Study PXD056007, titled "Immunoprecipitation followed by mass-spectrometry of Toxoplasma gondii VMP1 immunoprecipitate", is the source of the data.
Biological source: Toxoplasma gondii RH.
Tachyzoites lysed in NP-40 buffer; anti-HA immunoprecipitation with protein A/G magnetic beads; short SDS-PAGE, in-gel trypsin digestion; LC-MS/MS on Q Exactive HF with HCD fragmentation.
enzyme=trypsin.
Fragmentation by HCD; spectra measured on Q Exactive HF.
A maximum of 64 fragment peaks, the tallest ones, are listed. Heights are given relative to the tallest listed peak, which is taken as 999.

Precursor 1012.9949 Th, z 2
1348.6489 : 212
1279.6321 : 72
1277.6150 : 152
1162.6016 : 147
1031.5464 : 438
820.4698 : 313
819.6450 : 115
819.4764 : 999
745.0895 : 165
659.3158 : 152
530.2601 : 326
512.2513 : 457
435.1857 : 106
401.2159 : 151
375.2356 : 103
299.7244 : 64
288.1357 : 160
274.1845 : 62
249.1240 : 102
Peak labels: 819.4764 (y7), 512.2513 (b5-H2O), 1031.5464 (y9), 530.2601 (b5), 1348.6489 (y12), 1277.6150 (y11), 659.3158 (b6-H2O), 1162.6016 (y10), 435.1857 (internal TFAD), 375.2356 (y3), 249.1240 (internal FT), 274.1845 (y2)
Best match: (-17.03)-QLGFTFADMPDPYALTVR
Match probability: 90%
PTMs: cyclisation to pyroglutamate on the N-terminus
Elemental formula: C94H137N21O27S
Theoretical neutral mass: 2023.9713 Da
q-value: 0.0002
Precursor neutral mass: 2023.975 Da
Residues the ladder does not order: Q1-T5, P10-D11, P12-L15, V17-R18